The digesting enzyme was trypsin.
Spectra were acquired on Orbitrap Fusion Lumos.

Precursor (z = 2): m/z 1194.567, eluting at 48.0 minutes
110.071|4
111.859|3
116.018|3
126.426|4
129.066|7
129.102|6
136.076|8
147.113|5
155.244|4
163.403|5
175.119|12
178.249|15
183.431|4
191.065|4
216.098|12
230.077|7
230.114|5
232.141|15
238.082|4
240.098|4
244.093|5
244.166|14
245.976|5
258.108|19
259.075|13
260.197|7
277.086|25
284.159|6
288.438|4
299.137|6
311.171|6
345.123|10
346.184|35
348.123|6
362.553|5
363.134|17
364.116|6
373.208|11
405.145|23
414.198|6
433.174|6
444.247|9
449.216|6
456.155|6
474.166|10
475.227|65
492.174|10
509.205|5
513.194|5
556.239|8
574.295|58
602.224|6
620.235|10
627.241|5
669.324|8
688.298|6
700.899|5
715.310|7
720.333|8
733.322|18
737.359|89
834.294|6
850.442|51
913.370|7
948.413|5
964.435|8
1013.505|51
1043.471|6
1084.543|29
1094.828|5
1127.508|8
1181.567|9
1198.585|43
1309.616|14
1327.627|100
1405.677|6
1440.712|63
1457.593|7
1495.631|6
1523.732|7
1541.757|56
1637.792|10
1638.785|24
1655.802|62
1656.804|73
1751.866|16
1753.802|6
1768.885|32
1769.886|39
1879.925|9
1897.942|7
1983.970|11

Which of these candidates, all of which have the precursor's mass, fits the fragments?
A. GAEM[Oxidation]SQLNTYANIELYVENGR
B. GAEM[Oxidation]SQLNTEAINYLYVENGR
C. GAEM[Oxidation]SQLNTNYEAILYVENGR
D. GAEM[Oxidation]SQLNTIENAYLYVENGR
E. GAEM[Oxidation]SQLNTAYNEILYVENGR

Answer: D, GAEM[Oxidation]SQLNTIENAYLYVENGR. Matching b and y ions: 19 for A, 20 for B, 19 for C, 23 for D and 19 for E.

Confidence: 0.90
Interpreted peaks: b2 = 129.07, Y immonium = 136.08, y1 = 175.12, SQ internal = 216.10, a3 = 230.11, y2 = 232.14, b3-H2O = 240.10, EN internal = 244.09, b3 = 258.11, EM[Oxidation]-H2O internal = 259.08, EM[Oxidation] internal = 277.09, M[Oxidation]SQ-H2O internal = 345.12, y3 = 346.18, AEM[Oxidation] internal = 348.12, M[Oxidation]SQ internal = 363.13, EM[Oxidation]S internal = 364.12, b4 = 405.15, b5-H2O = 474.17, y4 = 475.23, b5 = 492.17, b6-CH4SO = 556.24, y5 = 574.30, b6-H2O = 602.22, b6 = 620.24, b7-CH4SO = 669.32, b7-H2O = 715.31, y6-NH3 = 720.33, b7 = 733.32, y6 = 737.36, y7 = 850.44, b9 = 948.41, y8 = 1013.51, y9 = 1084.54, y10-NH3 = 1181.57, y10 = 1198.59, y11-H2O = 1309.62, y11 = 1327.63, y12 = 1440.71, y13 = 1541.76, y14-H2O = 1637.79, y14-NH3 = 1638.79, y14 = 1655.80, y14 isotope = 1656.80, y15-NH3 = 1751.87, y15 = 1768.89, y15 isotope = 1769.89, y16-NH3 = 1879.93, y17 = 1983.97